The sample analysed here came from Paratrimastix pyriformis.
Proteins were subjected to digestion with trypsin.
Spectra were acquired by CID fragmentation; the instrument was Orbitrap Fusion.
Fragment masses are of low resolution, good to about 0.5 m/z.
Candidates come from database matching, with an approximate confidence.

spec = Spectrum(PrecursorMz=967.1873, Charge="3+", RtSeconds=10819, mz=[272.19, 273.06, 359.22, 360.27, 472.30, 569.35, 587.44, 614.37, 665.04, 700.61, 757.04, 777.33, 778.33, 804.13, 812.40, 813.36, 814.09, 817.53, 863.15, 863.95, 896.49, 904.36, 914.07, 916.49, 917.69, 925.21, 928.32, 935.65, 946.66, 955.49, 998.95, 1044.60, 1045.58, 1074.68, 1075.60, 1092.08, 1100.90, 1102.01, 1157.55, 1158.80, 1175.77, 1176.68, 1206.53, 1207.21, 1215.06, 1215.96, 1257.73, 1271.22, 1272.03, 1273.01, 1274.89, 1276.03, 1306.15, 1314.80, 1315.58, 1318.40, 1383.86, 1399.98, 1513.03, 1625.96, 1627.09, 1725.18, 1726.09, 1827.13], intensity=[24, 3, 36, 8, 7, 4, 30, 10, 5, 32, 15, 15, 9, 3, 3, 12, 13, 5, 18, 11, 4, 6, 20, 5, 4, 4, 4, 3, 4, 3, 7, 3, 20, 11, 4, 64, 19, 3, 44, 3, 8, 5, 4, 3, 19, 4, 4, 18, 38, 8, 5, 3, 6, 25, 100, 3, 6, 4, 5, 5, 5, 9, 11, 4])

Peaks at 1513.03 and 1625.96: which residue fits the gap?
The two peaks differ by 112.93; this matches leucine or isoleucine (L/I), residue mass 113.08.

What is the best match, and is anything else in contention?
  [TMT6plex]-ALAEYPGNPDAALLVTC[Carbamidomethyl]TLLDLSPR 0.99

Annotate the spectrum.
272.19: y2, 359.22: y3, 472.30: y4, 587.44: y5, 1074.68: y9, 1175.77: y10, 1274.89: y11, 928.32: y17^2, 614.37: b4, 777.33: b5, 1045.58: b8, 1513.03: b13, 757.04: b13^2, 1625.96: b14, 1725.18: b15, 863.15: b15^2, 1100.90: b19^2, 1157.55: b20^2, 1215.06: b21^2, 1271.22: b22^2, 1314.80: b23^2, 569.35: y5-H2O, 896.49: y8-H2O, 700.61: b12^2 or y6, 813.36: y7 or b14^2, 360.27: y3 isotope, 778.33: b5 isotope, 1075.60: y9 isotope, 1176.68: y10 isotope, 1276.03: y11 isotope, 1627.09: b14 isotope, 1726.09: b15 isotope

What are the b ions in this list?
b4, b5, b8, b13, b14, b15, b19, b20, b21, b22 and b23.

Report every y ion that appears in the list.
y2, y3, y4, y5, y9, y10, y11 and y17.

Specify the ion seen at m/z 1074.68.
The ion at m/z 1074.68 is y9, corresponding to the last 9 residues (CTLLDLSPR), charge 1+.